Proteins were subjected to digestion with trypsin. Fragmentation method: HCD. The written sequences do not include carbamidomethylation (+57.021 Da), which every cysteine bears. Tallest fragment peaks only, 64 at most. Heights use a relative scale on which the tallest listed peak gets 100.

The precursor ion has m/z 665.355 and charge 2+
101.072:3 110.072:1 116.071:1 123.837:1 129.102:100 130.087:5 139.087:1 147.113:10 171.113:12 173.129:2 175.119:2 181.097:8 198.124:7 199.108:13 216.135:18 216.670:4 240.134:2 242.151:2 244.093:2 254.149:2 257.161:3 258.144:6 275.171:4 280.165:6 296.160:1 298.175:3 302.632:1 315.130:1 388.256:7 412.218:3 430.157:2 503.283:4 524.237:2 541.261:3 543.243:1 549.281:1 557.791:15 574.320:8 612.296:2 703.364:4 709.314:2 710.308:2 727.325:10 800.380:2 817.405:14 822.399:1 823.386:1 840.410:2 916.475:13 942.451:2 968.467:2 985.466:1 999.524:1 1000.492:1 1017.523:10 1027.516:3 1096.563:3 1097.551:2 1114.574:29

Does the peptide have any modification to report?
No, there is none to report.

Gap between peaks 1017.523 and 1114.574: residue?
The residue matching the gap of 97.051 is proline (P), residue mass 97.053.

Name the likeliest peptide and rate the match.
SKPTVNEADLQK
Certainty: 0.99

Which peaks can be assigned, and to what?
101.072 (Q immonium) | 129.102 (y(1)-H2O) | 130.087 (y(1)-NH3) | 147.113 (y(1)) | 198.124 (b(2)-H2O) | 199.108 (b(2)-NH3) | 216.135 (b(2)) | 242.151 (int LQ) | 244.093 (int NE) | 257.161 (y(2)-H2O) | 258.144 (y(2)-NH3) | 275.171 (y(2)) | 280.165 (int PTV-H2O) | 296.160 (b(3)-NH3) | 298.175 (int PTV) | 315.130 (int NEA) | 388.256 (y(3)) | 412.218 (int PTVN) | 430.157 (int NEAD) | 503.283 (y(4)) | 541.261 (int PTVNE) | 549.281 (y(10)-NH3++) | 557.791 (y(10)++) | 574.320 (y(5)) | 612.296 (int PTVNEA) | 703.364 (y(6)) | 800.380 (y(7)-NH3) | 817.405 (y(7)) | 916.475 (y(8)) | 942.451 (b(9)) | 1000.492 (y(9)-NH3) | 1017.523 (y(9)) | 1096.563 (y(10)-H2O) | 1097.551 (y(10)-NH3) | 1114.574 (y(10))